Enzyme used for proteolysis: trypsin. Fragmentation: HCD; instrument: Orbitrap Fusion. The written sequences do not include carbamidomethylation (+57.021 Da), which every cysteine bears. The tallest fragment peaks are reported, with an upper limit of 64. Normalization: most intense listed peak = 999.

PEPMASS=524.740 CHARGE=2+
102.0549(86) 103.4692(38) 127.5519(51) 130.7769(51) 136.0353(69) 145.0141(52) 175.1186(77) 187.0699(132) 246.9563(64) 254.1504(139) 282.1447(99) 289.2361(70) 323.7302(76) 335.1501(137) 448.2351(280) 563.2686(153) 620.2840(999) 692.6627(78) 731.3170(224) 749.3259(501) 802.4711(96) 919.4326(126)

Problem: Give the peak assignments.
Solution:
102.0549 a(1)
175.1186 y(1)
187.0699 b(2)
282.1447 b(3)-H2O
335.1501 y(2)
448.2351 y(3)
620.2840 y(5)
731.3170 y(6)-H2O
749.3259 y(6)
919.4326 y(8)

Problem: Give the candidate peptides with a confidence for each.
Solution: EGLEGN(deam)LCR
Chance of being right: 98%
Not ruled out: none close

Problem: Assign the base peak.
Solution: It is y(5) at m/z 620.2840: the last 5 residues (GNLCR), charge 1+.

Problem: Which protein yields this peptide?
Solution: Carbon monoxide dehydrogenase small chain (coxS, A0A0D8FWN7), residues 127 to 135.

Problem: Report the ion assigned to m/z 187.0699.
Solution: Assignment for m/z 187.0699: b(2), i.e. the first 2 residues (EG), charge 1+.